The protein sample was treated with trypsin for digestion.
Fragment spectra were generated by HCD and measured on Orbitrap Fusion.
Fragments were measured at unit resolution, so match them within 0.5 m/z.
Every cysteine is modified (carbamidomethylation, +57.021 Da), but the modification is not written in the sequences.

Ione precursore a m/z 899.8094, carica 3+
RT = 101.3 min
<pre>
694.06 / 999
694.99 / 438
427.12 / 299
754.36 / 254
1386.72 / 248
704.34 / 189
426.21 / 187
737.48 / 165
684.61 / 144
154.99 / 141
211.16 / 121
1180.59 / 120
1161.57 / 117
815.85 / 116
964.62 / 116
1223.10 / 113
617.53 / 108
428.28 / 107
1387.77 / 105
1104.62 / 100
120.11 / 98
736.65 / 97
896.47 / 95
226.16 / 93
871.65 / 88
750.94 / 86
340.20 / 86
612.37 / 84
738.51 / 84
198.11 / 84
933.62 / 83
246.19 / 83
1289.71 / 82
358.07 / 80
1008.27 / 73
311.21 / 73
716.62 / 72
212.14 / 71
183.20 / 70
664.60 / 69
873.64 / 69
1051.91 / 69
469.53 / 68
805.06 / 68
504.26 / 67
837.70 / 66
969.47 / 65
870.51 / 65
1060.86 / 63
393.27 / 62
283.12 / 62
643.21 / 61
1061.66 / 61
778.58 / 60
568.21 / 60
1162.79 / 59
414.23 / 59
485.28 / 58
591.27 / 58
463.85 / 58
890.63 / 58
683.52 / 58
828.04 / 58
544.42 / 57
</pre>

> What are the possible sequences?
PLETGNAAPLFSLPGAGGETISLESLR
Match confidence: high, 99%
Other candidates: none

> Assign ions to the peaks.
* 694.06 = y14++
* 754.36 = b8
* 1386.72 = y14
* 704.34 = y6
* 426.21 = b9++
* 211.16 = b2
* 1180.59 = b12-H2O
* 1161.57 = y11
* 964.62 = b10
* 1387.77 = y14 isotope
* 1104.62 = y10
* 120.11 = F immonium
* 340.20 = b3
* 612.37 = b6
* 1289.71 = y13
* 1008.27 = y20++
* 183.20 = a2
* 504.26 = y4
* 890.63 = b19++